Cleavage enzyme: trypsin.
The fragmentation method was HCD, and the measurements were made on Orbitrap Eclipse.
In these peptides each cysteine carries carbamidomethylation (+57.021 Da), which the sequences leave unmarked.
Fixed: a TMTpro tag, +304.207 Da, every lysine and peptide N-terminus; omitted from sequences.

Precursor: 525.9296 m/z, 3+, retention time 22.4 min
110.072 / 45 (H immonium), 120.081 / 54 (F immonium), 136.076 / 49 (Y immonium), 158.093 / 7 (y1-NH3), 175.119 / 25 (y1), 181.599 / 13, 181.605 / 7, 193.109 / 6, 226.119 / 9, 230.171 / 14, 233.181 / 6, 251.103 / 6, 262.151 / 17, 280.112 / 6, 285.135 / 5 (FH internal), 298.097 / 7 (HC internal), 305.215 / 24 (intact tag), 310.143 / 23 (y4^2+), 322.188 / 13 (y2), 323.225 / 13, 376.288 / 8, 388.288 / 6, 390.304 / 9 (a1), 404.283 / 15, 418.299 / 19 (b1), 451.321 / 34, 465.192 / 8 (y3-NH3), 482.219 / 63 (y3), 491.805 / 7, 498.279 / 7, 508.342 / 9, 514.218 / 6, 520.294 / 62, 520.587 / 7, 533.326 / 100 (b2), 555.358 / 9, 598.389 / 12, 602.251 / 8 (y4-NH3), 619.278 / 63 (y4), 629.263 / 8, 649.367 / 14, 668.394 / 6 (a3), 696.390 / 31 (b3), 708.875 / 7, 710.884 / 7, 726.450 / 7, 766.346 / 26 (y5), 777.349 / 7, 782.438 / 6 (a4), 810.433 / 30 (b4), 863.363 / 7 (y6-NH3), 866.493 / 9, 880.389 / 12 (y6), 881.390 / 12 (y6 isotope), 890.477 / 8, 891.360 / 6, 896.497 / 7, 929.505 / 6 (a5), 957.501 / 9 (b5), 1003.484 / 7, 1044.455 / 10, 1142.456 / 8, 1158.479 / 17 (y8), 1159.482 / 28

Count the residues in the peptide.
It has 9 residues.

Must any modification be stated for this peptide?
No modifications to list.

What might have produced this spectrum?
IDYNFHCFR (99%)

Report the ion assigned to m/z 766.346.
m/z 766.346: y5, the last 5 residues (FHCFR), charge 1+.

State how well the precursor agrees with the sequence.
Taking 525.9281 as the calculated m/z, the error equals +2.9 ppm.

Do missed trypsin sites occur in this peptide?
No site was missed.

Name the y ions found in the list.
y1, y2, y3, y4, y5, y6 and y8.